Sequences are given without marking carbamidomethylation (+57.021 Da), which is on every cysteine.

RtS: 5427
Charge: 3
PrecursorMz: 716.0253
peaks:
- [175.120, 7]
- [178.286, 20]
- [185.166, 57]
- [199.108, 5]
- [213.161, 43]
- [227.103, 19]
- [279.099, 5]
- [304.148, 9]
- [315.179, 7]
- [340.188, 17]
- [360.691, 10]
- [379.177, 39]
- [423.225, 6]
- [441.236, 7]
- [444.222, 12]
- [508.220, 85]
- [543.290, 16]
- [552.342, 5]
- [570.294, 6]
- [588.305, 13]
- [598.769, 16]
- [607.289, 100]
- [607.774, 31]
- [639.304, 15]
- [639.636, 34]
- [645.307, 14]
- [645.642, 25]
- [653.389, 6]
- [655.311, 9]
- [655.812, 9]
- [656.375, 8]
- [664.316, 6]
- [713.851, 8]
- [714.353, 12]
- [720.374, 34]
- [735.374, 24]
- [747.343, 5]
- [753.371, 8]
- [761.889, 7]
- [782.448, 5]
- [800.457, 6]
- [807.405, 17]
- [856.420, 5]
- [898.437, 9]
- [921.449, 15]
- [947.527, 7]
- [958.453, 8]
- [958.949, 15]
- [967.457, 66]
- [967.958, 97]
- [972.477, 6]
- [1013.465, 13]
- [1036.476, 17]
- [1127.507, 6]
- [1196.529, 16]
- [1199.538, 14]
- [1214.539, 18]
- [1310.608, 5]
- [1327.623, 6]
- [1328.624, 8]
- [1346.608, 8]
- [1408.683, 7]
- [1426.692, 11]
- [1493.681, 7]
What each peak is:
y5	607.289
y16^2+ 13C	967.958
y4	508.220
y16^2+	967.457
a2	185.166
b2	213.161
y3	379.177
y6	720.374
y16^3+ 13C	645.642
int. PELTFF	735.374
int. PE	227.103
y9	1036.476
y7	807.405
int. PEL	340.188
y5-CH4SO	543.290
y16-NH3^2+	958.949
y8	921.449
y10	1199.538
y16^3+	645.307
int. PELTF	588.305
y4-CH4SO	444.222
b12	1426.692
y6^2+	360.691
y5^2+	304.148
y6-CH4SO	656.375
y16-H2O^2+	958.453
y11	1346.608
y1	175.120
b8	947.527
b12-H2O	1408.683
y12	1493.681
int. PELT	441.236
y3-CH4SO	315.179
y9-CH4SO	972.477
b6	653.389
b7	800.457
b7-H2O	782.448
int. YD	279.099
y12^2+	747.343
b5	552.342
int. PE-CO	199.108
Peptide: IVPELTFFYDNSLVEGM[+15.9949]R (confidence 99%)
Modified residues: oxidation on M17; Calculated monoisotopic mass: 2145.0452 Da; Mass error: +4.1 ppm; Bonds covered: 13 of 17; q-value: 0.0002; Taxon: Escherichia coli; Observed mass: 2145.054 Da; Stretches of unproven order: I1-V2, P3-L5, G16-M17

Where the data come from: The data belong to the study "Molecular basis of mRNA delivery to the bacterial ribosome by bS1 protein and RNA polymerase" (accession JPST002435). The sample analysed here came from Escherichia coli. Sample details: fraction: peptide SEC fraction 8. Proteolytic enzyme: trypsin. Acquired on Orbitrap Fusion Lumos with HCD.